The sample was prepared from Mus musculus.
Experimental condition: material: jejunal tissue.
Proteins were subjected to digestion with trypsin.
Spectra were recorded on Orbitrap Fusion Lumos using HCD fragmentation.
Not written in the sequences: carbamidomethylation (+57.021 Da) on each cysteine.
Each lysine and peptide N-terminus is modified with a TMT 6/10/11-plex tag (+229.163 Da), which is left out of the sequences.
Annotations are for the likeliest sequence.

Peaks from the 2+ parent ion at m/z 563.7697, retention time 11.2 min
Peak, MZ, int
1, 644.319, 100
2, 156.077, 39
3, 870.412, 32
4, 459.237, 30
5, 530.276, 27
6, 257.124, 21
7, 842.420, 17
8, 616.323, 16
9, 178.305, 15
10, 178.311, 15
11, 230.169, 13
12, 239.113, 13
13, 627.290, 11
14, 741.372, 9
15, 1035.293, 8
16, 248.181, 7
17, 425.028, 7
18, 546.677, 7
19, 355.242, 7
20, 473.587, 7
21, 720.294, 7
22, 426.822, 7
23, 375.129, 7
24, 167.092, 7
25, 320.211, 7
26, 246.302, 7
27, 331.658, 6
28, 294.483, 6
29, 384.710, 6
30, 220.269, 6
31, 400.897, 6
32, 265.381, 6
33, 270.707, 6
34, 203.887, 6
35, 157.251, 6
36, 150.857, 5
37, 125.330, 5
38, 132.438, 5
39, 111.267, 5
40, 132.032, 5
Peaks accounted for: y1+ at 156.077, cleaved tag at 230.169, y2-H2O+ at 239.113, y2+ at 257.124, b2+ at 459.237, b3+ at 530.276, a4+ at 616.323, b4-NH3+ at 627.290, b4+ at 644.319, b5+ at 741.372, a6+ at 842.420, b6+ at 870.412
Shortlist:
- NDANPETH (confidence 99%)
Chemical formula: C43[13C]4H72N13[15N]O18
Error: -0.5 ppm
Explained intensity: 63%
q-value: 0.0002
Protein match: Aconitate hydratase, mitochondrial (Aco2, Q99KI0)
Measured neutral mass: 1125.525 Da
Residues the ladder does not order: N1-D2